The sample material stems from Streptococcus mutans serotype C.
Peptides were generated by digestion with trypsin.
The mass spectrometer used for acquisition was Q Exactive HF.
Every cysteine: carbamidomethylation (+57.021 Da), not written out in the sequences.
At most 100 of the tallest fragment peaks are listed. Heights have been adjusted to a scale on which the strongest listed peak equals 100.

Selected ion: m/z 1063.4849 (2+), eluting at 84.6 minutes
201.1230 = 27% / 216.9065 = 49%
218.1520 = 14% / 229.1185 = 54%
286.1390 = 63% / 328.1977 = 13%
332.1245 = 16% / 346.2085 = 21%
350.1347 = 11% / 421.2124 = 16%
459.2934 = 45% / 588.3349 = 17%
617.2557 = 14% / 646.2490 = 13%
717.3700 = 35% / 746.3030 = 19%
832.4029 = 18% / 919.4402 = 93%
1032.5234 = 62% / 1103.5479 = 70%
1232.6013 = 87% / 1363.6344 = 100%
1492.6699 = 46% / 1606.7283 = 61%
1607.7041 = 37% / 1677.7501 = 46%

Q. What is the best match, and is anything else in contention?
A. VEGYANEMEALSDEELQAK
Assignment confidence: 99%

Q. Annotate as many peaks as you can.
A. 1363.6344 [y12], 919.4402 [y8], 1232.6013 [y11], 1103.5479 [y10], 286.1390 [b3], 1032.5234 [y9], 1606.7283 [y14], 229.1185 [b2], 1492.6699 [y13], 1677.7501 [y15], 459.2934 [y4], 717.3700 [y6], 201.1230 [a2], 346.2085 [y3], 746.3030 [b7-NH3], 832.4029 [y7], 588.3349 [y5], 332.1245 [internal MEA], 617.2557 [b6-NH3], 218.1520 [y2], 328.1977 [y3-H2O], 350.1347 [internal EGY]